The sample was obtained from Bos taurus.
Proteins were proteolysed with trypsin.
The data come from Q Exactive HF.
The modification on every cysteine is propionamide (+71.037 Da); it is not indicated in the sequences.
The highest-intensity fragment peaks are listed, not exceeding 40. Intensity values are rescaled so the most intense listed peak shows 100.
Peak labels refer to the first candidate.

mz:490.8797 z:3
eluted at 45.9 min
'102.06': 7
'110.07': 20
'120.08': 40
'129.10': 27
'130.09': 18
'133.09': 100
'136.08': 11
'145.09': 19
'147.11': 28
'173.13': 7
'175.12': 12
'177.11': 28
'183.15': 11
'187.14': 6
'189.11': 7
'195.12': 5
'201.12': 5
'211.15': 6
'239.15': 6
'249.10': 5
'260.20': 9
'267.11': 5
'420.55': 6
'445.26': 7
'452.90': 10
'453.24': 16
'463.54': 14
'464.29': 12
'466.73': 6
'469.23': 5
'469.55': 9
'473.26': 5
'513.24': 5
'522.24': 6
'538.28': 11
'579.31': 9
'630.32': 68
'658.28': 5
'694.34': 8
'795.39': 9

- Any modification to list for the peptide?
  Yep: oxidation on M1 and deamidation on N8.

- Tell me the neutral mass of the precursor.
  From (m/z − 1.00728) × 3 we get 1469.617 Da.

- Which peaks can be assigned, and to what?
  120.08 immonium F | 147.11 y1 | 129.10 y1-18 | 110.07 immonium H | 130.09 y1-17 | 464.29 y4 | 579.31 y5 | 795.39 y7 | 260.20 y2 | 469.55 parent-64(3+) | 694.34 y6 | 102.06 immonium E | 522.24 y9-18(2+) | 466.73 y8(2+)

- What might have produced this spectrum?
  1. M[Oxidation]DFEHTDN[Deamidated]GFLK (0.98)

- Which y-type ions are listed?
  y1, y2, y4, y5, y6, y7 and y8.

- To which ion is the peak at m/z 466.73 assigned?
  The peak at m/z 466.73 is the ion y8(2+), which here means the last 8 residues (HTDNGFLK), charge 2+.

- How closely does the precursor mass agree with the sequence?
  Theoretical m/z = 490.8784, thus error = +2.7 ppm.

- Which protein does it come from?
  Acyl-coenzyme A oxidase (ACOX2, A0AAA9TCA5), residues 246 to 257.